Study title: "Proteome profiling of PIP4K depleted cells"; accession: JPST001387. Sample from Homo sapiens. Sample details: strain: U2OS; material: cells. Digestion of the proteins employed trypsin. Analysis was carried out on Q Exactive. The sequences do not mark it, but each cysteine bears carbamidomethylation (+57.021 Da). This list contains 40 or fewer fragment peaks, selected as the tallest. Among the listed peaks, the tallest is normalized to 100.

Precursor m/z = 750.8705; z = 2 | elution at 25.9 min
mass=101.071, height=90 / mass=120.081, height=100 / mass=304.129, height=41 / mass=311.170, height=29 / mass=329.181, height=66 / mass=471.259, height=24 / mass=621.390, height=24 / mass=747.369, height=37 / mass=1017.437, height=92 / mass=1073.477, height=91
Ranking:
1) LSQVPDNPPDYQK (0.90)
Modified residues: none | Calculated monoisotopic mass: 1499.7256 Da | Precursor mass error: +0.5 ppm | Source protein: Lanosterol synthase (LSS, P48449) | Measured neutral mass: 1499.726 Da | Order not fixed by the main ion series: L1-Q3, P5-N7, P8-K13
Assigned peaks:
y9	1073.477
imm Q	101.071
b3	329.181
y6	747.369
b3-H2O	311.170